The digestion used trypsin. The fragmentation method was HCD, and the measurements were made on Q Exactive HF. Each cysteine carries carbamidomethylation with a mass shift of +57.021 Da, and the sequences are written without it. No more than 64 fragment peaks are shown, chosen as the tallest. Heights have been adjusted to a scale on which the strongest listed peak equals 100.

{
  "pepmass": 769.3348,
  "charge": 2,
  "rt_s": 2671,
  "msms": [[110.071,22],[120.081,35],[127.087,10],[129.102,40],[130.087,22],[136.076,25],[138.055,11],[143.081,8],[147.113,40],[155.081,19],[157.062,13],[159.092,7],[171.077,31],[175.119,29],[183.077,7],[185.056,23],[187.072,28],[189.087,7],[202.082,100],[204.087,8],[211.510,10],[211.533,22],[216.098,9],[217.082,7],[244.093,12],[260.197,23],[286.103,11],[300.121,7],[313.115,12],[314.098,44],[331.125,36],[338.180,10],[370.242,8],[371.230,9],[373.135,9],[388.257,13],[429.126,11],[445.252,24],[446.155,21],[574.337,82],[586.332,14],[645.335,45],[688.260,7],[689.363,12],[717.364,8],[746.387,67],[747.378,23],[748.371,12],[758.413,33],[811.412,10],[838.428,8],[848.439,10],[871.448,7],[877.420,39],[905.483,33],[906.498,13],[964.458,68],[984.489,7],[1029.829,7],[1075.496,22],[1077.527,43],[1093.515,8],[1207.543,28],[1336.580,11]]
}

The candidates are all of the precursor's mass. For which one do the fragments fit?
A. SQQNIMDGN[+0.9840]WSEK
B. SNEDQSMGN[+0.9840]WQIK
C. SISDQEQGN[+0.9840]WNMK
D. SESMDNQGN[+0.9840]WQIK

Choice B, SNEDQSMGN[+0.9840]WQIK.

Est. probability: 99%
Identified fragments:
y1+ 147.113
y2+ 260.197
y3+ 388.257
y4+ 574.337
y5+ 689.363
y6+ 746.387
y7+ 877.420
y8+ 964.458
y10+ 1207.543
y11+ 1336.580
b2+ 202.082
b3+ 331.125
b4+ 446.155
y1-H2O+ 129.102
y1-NH3+ 130.087
y3-NH3+ 371.230
y9-NH3+ 1075.496
b2-NH3+ 185.056
b3-H2O+ 313.115
b3-NH3+ 314.098
b4-NH3+ 429.126
int QS 216.098
int NE 244.093
int EDQ 373.135
immonium W 159.092